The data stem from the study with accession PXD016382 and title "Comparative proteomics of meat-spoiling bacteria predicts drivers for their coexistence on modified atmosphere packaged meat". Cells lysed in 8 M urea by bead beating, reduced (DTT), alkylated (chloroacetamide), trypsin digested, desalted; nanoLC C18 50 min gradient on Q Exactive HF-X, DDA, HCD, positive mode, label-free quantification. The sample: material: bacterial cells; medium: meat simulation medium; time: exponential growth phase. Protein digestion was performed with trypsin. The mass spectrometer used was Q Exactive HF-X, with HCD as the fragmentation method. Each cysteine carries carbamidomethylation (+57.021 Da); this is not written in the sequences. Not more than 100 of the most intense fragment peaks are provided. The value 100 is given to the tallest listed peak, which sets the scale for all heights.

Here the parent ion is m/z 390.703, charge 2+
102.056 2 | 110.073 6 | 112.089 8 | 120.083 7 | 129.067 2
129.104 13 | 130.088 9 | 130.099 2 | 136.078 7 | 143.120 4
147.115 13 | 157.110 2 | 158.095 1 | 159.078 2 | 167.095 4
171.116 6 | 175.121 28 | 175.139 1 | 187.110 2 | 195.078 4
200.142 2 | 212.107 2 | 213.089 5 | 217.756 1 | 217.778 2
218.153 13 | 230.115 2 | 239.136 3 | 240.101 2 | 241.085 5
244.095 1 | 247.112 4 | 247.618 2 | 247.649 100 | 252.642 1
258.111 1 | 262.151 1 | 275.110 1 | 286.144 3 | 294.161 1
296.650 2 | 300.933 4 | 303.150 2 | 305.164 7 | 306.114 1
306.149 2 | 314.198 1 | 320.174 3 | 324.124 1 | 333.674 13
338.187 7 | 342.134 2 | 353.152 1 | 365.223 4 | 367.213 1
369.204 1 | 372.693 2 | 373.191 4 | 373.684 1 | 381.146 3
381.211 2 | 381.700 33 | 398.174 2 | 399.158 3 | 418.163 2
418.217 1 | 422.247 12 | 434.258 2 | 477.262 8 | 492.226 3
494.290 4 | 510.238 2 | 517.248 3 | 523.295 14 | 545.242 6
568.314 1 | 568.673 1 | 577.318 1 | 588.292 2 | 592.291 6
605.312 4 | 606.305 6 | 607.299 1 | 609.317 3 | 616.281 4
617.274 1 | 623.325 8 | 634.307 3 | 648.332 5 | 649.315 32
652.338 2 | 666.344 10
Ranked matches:
- QETGFAK | 0.99
Formula: C34H53N9O12
Share of listed intensity explained: 29%
Cleavages seen: 6 of 6
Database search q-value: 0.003
From protein: Pyruvate kinase (pyk, A0AAW9JYQ7)
Protein's organism: Carnobacterium maltaromaticum
Measured neutral mass: 779.391 Da
Specificity: one end was not made by the enzyme
Fragment matches:
Imm-E: 102.06
Imm-F: 120.08
y1-H2O: 129.10
y1-NH3: 130.09
y1: 147.12
y2-H2O: 200.14
y2: 218.15
a2: 230.12
b2-H2O: 240.10
b2-NH3: 241.09
b2: 258.11
y5²⁺: 262.15
int(TGF): 306.15
b3-NH3: 342.13
y3: 365.22
precursor-H2O²⁺: 381.70
b4-H2O: 398.17
b4-NH3: 399.16
y4: 422.25
y5: 523.30
b5-H2O: 545.24
b6-H2O: 616.28
y6: 652.34